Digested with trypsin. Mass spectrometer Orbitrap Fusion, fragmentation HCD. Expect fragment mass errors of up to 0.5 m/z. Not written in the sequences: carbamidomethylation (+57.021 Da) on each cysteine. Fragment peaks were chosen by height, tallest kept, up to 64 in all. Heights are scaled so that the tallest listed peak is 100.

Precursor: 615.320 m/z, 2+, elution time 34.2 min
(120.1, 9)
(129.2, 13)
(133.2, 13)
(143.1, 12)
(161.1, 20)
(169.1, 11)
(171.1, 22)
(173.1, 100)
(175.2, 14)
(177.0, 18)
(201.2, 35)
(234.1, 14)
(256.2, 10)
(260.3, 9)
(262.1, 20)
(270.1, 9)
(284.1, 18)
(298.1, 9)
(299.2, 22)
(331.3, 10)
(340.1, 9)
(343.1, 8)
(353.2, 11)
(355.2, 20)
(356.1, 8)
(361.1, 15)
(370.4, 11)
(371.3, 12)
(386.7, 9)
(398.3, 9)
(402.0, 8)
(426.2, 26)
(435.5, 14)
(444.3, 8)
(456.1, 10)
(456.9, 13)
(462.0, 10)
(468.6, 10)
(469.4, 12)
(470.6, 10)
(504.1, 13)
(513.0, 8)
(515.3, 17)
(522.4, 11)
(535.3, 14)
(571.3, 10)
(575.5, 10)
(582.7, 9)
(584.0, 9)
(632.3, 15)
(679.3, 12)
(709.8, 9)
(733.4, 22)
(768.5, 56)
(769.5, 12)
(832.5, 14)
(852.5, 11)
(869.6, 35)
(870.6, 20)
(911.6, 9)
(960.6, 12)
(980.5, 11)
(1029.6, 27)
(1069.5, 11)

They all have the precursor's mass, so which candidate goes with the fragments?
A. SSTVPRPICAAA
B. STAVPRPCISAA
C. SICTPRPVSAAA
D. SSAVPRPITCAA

Which one? C, SICTPRPVSAAA. Matches (b and y ions) = 5 for A, 11 for B, 14 for C and 7 for D.

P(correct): 0.99
Peak identities:
m/z 143.1: y2-H2O
m/z 161.1: y2
m/z 173.1: a2
m/z 201.2: b2
m/z 343.1: b3-H2O
m/z 361.1: b3
m/z 435.5: y9^2
m/z 444.3: b4-H2O
m/z 515.3: y6
m/z 768.5: y8
m/z 769.5: y8 isotope
m/z 852.5: y9-NH3
m/z 869.6: y9
m/z 870.6: y9 isotope
m/z 911.6: b8
m/z 980.5: b9-H2O
m/z 1029.6: y10
m/z 1069.5: b10